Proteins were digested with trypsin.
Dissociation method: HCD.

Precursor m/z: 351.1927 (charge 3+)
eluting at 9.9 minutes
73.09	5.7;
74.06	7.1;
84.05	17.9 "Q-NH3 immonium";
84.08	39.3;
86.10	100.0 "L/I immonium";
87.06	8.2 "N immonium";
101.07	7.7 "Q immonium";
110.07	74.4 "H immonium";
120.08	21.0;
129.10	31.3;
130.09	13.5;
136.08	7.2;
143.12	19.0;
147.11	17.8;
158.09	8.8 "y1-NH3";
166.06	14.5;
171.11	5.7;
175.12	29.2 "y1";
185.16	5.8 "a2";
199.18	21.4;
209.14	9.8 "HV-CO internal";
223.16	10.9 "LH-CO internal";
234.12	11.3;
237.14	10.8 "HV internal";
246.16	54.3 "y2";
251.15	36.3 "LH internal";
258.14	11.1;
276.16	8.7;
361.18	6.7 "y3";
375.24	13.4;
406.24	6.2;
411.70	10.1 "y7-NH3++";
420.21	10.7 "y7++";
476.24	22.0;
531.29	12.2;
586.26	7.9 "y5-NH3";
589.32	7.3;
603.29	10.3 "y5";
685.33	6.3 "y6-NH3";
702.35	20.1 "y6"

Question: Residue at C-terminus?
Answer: Arginine, i.e. R.

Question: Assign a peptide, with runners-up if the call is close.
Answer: VLHVQNDAR
Confidence: 0.99
Other possibilities: none

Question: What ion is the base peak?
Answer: The signal at m/z 86.10 is annotated L/I immonium: the immonium ion of leucine or isoleucine.

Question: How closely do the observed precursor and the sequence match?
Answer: Using the theoretical m/z of 351.1930, one obtains an error of -0.7 ppm.

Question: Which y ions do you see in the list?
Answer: y1, y2, y3, y5, y6 and y7.

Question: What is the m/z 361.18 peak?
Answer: The peak at m/z 361.18 comes from y3, that is, the last 3 residues (DAR), charge 1+.